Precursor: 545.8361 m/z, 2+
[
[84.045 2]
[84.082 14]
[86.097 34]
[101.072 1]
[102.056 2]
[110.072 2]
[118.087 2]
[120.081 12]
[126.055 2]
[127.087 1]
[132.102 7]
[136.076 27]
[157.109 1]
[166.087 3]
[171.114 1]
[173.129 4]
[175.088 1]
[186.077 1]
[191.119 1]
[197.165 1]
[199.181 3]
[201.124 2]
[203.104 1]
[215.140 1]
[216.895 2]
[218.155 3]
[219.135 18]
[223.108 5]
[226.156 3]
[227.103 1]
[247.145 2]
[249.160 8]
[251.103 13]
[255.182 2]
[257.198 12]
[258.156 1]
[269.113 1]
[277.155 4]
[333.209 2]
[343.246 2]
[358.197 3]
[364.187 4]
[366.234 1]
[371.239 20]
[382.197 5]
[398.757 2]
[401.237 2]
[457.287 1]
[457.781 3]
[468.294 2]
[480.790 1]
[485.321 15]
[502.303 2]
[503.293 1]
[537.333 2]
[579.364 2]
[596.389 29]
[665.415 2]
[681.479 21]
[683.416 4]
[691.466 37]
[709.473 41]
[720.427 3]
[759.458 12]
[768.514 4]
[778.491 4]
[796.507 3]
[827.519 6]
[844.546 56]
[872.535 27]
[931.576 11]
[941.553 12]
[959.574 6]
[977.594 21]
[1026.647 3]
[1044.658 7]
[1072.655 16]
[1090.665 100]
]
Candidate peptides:
  RTLPKLYSL - 0.99
Mods: none
Elemental formula: C51H87N13O13
Calculated monoisotopic mass: 1089.6546 Da
Cleavages seen: 7 of 8
Observed mass: 1089.658 Da
Interpreted peaks: immonium K-NH3 at 84.082, immonium L/I at 86.097, y1 at 132.102, immonium Y at 136.076, y2-H2O at 201.124, y2 at 219.135, b2 at 258.156, a3 at 343.246, y3-H2O at 364.187, b3 at 371.239, y3 at 382.197, b4 at 468.294, internal PKLY at 502.303, b5-NH3 at 579.364, b5 at 596.389, a6 at 681.479, b6-H2O at 691.466, b6 at 709.473, y6 at 720.427, a7 at 844.546, b7 at 872.535, a8 at 931.576, b8-H2O at 941.553, b8 at 959.574, parent at 1090.665

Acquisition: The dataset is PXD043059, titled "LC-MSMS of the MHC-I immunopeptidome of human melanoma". Sample origin: Homo sapiens. Experimental condition: extract: MHC class I immunoprecipitated peptides. Undigested sample; no protease applied. Measured on orbitrap.